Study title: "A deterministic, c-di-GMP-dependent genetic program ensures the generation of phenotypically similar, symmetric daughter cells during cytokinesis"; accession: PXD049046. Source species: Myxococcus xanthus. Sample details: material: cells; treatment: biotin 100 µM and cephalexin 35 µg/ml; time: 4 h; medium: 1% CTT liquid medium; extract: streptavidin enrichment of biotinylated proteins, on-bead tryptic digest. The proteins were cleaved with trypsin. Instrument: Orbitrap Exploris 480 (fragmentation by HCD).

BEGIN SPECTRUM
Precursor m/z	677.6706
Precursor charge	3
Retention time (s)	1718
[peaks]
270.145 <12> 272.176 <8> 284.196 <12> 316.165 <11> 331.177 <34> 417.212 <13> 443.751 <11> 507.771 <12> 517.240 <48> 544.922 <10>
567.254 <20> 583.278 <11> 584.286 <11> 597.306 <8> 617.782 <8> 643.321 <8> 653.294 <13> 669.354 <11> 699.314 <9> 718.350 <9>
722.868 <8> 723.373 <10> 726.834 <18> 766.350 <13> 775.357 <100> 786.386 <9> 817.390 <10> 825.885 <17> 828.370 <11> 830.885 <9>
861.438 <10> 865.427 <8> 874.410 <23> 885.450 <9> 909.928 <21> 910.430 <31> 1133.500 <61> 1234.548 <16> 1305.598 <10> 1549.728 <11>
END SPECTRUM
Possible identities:
1) LVAPTPFATPAHEDFFDR (99%)
Modified residues: none; Explained intensity: 65%; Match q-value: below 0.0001; Taxon: Myxococcus xanthus; Residues the ladder does not order: L1-V2, P10-E13, F15-R18
Fragment ions: 775.357 -> y13²⁺, 1133.500 -> y9, 910.430 -> y16²⁺ M+1, 874.410 -> y15²⁺, 909.928 -> y16²⁺, 567.254 -> y9²⁺, 726.834 -> y12²⁺, 825.885 -> y14²⁺, 1234.548 -> y10, 417.212 -> internal TPFA, 766.350 -> y13-H2O²⁺, 653.294 -> y11²⁺, 284.196 -> b3, 270.145 -> internal APT, 316.165 -> internal PFA, 584.286 -> y4, 1549.728 -> y13, 583.278 -> y15³⁺, 1305.598 -> y11, 699.314 -> y5, 617.782 -> y10²⁺